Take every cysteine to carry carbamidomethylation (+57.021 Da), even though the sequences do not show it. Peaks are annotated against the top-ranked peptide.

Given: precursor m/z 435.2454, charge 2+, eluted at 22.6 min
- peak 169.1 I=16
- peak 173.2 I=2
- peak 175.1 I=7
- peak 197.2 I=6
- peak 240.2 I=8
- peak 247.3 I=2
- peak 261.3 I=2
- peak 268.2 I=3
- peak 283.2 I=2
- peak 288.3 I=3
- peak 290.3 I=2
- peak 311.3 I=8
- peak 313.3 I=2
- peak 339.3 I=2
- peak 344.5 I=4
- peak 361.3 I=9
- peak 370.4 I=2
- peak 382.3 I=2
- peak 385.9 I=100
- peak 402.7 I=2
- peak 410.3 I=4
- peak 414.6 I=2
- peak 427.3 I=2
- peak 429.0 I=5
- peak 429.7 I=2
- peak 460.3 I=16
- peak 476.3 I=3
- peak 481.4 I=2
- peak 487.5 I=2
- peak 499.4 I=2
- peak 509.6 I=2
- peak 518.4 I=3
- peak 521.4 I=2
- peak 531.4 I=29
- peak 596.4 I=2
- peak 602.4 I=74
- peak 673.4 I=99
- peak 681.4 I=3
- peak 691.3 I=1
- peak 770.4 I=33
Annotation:
175.1  y1
361.3  y3
460.3  y4
531.4  y5
602.4  y6
673.4  y7
770.4  y8
385.9  y8++
197.2  b2
268.2  b3
410.3  b5
169.1  a2
240.2  a3
311.3  a4
Candidate sequences:
1) VPAAAVADR (99%)
PTMs: none; Calculated monoisotopic mass: 868.4767 Da; Explained intensity: 88%; Bond coverage: 7 of 8; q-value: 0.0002; Measured neutral mass: 868.476 Da; Order taken from the database: A7-D8

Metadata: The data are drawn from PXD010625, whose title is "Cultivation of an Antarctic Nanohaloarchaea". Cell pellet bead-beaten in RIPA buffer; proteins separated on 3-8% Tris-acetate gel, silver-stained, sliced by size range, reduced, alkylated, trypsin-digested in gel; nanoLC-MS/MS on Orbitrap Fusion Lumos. Experimental condition: run type: fraction series; organism: Candidatus Nanohaloarchaeum antarcticus with Halorubrum lacusprofundi (enrichment co-culture); material: cells (whole cell protein extract); extract: SDS-PAGE gel slice, in-gel trypsin digest; fraction: gel slice 95-175 kDa. Peptides were produced with trypsin as the protease. Analysis was carried out on Orbitrap Fusion Lumos. Fragments were measured at unit resolution, so match them within 0.5 m/z.